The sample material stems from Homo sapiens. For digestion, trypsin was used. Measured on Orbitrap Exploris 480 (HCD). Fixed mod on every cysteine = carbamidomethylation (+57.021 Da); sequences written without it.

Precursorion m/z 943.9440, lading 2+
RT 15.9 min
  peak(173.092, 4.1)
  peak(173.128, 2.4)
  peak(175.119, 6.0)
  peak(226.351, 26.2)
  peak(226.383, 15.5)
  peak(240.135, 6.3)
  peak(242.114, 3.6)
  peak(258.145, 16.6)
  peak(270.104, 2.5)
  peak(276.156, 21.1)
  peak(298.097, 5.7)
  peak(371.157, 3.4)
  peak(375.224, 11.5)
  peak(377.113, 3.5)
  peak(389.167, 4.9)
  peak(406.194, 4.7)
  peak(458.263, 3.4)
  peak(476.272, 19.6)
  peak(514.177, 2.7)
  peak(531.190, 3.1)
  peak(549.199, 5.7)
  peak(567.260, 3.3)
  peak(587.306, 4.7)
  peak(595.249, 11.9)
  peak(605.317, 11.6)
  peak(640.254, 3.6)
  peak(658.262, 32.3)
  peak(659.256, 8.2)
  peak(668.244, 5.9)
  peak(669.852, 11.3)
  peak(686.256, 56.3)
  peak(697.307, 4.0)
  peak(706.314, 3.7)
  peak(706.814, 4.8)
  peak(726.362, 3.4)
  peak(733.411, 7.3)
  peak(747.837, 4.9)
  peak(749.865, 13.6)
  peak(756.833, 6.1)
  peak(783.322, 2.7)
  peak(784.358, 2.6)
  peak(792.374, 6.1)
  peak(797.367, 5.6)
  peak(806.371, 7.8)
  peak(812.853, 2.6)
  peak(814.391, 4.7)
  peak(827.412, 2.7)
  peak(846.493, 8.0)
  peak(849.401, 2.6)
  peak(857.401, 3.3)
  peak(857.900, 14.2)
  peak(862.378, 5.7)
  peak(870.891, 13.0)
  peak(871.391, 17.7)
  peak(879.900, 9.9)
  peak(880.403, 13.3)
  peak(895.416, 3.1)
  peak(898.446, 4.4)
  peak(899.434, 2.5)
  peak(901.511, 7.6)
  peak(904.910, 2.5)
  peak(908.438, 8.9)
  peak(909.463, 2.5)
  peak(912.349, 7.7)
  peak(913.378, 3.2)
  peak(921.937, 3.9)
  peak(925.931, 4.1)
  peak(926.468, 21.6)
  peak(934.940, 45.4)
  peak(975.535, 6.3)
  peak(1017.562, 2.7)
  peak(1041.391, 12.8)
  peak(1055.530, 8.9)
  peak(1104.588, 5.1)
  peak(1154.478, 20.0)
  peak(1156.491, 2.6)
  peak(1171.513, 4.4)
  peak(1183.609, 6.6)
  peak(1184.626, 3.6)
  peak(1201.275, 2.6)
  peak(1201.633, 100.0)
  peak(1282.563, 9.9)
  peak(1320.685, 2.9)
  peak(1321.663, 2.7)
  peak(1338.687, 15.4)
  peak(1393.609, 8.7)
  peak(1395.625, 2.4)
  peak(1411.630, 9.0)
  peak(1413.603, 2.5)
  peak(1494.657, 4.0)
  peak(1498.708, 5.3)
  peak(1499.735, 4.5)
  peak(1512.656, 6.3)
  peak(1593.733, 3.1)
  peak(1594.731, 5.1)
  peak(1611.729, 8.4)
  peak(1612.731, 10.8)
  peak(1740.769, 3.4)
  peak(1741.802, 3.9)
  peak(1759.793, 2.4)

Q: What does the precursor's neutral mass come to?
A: Evaluating 2 × (m/z − 1.00728) gives 1885.873 Da.

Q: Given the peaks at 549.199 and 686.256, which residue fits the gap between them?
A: The difference is 137.057, which corresponds to histidine (H), residue mass 137.059.

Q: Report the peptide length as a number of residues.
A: 16 residues long.

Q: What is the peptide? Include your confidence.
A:
1. ATSECHPEELKETVEK 0.99

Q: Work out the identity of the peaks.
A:
173.09  b(2)
242.11  b(3)-H2O
258.15  y(2)-H2O
270.10  internal CH-CO
276.16  y(2)
298.10  internal CH
371.16  b(4)-H2O
375.22  y(3)
377.11  internal SEC
389.17  b(4)
458.26  y(4)-H2O
476.27  y(4)
531.19  b(5)-H2O
549.20  b(5)
587.31  y(5)-H2O
605.32  y(5)
658.26  a(6)
668.24  b(6)-H2O
669.85  y(11) 2+
686.26  b(6)
697.31  b(12)-H2O 2+
706.31  b(12) 2+
706.81  b(12) 2+ iso1
726.36  internal PEELKE
733.41  y(6)
747.84  b(13)-H2O 2+
749.87  y(12) 2+
756.83  b(13) 2+
783.32  b(7)
797.37  b(14)-H2O 2+
806.37  b(14) 2+
814.39  y(13) 2+
846.49  y(7)
849.40  y(14)-NH3 2+
857.90  y(14) 2+
862.38  b(15)-NH3 2+
870.89  b(15) 2+
871.39  b(15) 2+ iso1
899.43  y(15)-H2O 2+
908.44  y(15) 2+
912.35  b(8)
934.94  parent-H2O 2+
975.54  y(8)
1041.39  b(9)
1104.59  y(9)
1154.48  b(10)
1183.61  y(10)-H2O
1201.63  y(10)
1282.56  b(11)
1320.69  y(11)-H2O
1321.66  y(11)-NH3
1338.69  y(11)
1393.61  b(12)-H2O
1411.63  b(12)
1494.66  b(13)-H2O
1498.71  y(12)
1512.66  b(13)
1593.73  b(14)-H2O
1594.73  b(14)-NH3
1611.73  b(14)
1612.73  b(14) iso1
1740.77  b(15)

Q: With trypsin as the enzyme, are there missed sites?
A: 1 (after K11).

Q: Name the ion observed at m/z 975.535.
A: The signal at m/z 975.535 is annotated y(8): the last 8 residues (ELKETVEK), charge 1+.